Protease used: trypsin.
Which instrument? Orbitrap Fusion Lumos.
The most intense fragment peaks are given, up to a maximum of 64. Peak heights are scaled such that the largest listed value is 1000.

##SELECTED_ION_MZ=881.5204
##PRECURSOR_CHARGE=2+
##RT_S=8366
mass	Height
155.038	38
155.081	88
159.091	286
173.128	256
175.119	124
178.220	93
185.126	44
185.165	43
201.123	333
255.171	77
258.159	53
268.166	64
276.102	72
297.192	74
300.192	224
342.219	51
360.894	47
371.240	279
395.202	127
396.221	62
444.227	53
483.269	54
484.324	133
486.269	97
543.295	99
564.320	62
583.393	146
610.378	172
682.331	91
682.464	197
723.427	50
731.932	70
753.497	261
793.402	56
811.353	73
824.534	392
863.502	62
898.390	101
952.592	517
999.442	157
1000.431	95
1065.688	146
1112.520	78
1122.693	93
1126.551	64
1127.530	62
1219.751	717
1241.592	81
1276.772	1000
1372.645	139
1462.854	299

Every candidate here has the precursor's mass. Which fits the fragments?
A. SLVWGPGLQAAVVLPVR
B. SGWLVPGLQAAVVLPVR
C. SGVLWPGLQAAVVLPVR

Select A (SLVWGPGLQAAVVLPVR).

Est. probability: 99%
Assigned peaks: y1 175.119 | y3 371.240 | y4 484.324 | y5 583.393 | y6 682.464 | y7 753.497 | y8 824.534 | y9 952.592 | y10 1065.688 | y11 1122.693 | y12 1219.751 | y12^2 610.378 | y13 1276.772 | y14 1462.854 | y14^2 731.932 | b2 201.123 | b3 300.192 | b4 486.269 | b5 543.295 | a2 173.128 | internal GP 155.081 | internal PGL 268.166 | internal PGLQ 396.221 | Imm-W 159.091
Further peaks fit a co-eluting peptide: LSEEEILENPDLFLTSEATDYGR (3+), giving y3 395.202 | y7 811.353 | y8 898.390 | y9 999.442 | y10 1112.520